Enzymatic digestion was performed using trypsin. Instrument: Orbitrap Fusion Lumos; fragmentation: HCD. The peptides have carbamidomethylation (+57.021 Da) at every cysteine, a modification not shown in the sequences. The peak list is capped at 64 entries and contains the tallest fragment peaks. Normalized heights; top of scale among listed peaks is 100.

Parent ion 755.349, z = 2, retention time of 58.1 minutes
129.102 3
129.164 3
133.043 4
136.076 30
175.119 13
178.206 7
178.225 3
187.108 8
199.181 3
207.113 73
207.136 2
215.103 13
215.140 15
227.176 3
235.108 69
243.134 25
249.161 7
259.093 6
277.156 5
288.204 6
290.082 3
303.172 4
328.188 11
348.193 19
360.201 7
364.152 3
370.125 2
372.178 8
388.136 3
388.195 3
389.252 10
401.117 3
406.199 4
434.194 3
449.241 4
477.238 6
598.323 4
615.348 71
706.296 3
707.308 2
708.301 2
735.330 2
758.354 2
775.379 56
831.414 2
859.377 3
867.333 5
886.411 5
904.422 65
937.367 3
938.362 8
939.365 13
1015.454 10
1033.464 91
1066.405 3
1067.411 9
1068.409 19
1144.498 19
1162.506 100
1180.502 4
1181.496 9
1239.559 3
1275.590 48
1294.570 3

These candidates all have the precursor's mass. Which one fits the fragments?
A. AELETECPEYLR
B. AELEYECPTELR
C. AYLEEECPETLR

C, which is AYLEEECPETLR. The b and y ions that match come to 2 for A, 7 for B and 13 for C.

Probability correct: 99%
Labelled peaks:
| m/z | ion |
|---|---|
| 133.043 | immonium C(cam) |
| 136.076 | immonium Y |
| 175.119 | y1 |
| 207.113 | a2 |
| 215.140 | internal TL |
| 235.108 | b2 |
| 243.134 | internal LE |
| 249.161 | internal YL-CO |
| 259.093 | internal EE |
| 277.156 | internal YL |
| 288.204 | y2 |
| 290.082 | internal EC |
| 348.193 | b3 |
| 370.125 | internal EEE-H2O |
| 372.178 | internal LEE |
| 388.136 | internal EEE |
| 388.195 | y6^2 |
| 389.252 | y3 |
| 406.199 | internal YLE |
| 449.241 | a4 |
| 477.238 | b4 |
| 598.323 | y5-NH3 |
| 615.348 | y5 |
| 758.354 | y6-NH3 |
| 775.379 | y6 |
| 886.411 | y7-H2O |
| 904.422 | y7 |
| 1015.454 | y8-H2O |
| 1033.464 | y8 |
| 1144.498 | y9-H2O |
| 1162.506 | y9 |
| 1275.590 | y10 |